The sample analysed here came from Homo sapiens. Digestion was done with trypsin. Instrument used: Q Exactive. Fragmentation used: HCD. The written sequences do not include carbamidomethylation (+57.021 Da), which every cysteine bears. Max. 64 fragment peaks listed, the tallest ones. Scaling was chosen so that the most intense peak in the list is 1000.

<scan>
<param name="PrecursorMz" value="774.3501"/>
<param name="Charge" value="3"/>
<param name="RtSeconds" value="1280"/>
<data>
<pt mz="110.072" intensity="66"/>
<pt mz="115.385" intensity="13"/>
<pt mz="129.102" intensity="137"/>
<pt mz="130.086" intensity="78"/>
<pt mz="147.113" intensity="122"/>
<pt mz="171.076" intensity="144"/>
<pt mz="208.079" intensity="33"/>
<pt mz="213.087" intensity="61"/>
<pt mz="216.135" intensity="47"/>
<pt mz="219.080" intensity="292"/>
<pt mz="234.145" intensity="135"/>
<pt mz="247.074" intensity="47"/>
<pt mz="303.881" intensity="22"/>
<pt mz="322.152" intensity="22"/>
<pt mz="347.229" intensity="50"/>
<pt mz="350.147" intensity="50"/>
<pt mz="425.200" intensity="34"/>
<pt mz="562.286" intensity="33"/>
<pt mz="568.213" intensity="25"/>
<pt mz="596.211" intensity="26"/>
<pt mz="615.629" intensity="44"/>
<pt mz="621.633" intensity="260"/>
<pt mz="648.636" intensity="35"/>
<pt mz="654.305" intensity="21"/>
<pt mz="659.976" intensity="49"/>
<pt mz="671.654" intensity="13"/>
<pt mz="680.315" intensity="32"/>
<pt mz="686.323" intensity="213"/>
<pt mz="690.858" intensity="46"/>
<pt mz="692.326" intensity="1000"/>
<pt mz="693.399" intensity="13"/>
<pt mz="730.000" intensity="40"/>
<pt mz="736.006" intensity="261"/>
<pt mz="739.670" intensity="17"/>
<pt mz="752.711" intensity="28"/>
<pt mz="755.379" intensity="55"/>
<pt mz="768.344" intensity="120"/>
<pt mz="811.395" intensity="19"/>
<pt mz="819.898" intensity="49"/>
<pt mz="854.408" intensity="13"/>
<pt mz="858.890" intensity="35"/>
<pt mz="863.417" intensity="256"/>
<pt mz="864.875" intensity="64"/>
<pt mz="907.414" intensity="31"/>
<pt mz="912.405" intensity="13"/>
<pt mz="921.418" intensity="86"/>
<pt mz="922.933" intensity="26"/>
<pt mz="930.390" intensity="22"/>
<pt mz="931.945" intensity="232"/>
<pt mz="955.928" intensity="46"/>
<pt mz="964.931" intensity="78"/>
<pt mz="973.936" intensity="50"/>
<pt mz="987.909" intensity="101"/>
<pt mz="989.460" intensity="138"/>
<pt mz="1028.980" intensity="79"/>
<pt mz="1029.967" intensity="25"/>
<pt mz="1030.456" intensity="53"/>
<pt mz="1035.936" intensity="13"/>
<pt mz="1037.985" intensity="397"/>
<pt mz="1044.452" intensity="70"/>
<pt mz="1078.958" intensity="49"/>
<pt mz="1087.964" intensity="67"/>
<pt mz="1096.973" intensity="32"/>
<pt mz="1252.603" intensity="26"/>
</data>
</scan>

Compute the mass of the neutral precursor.
2320.028 Da = 3 × (m/z − 1.00728).

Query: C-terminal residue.
Lysine (K).

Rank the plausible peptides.
1. DMPDHSEEKEQFRESELSK 0.99

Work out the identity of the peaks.
110.072 immonium H, 129.102 y1-H2O, 130.086 y1-NH3, 147.113 y1, 213.087 int. PD, 216.135 y2-H2O, 219.080 a2, 234.145 y2, 247.074 b2, 347.229 y3, 350.147 int. PDH, 562.286 y9++, 568.213 a5, 596.211 b5, 659.976 y16+++, 690.858 y11++, 692.326 y17+++, 736.006 y18+++, 755.379 y12++, 768.344 precursor-H2O+++, 819.898 y13++, 854.408 y14-H2O++, 863.417 y14++, 922.933 y15-H2O++, 931.945 y15++, 987.909 b16++, 989.460 y16++, 1028.980 y17-H2O++, 1035.936 b17-NH3++, 1037.985 y17++, 1044.452 b17++, 1078.958 b18-H2O++, 1087.964 b18++, 1252.603 y10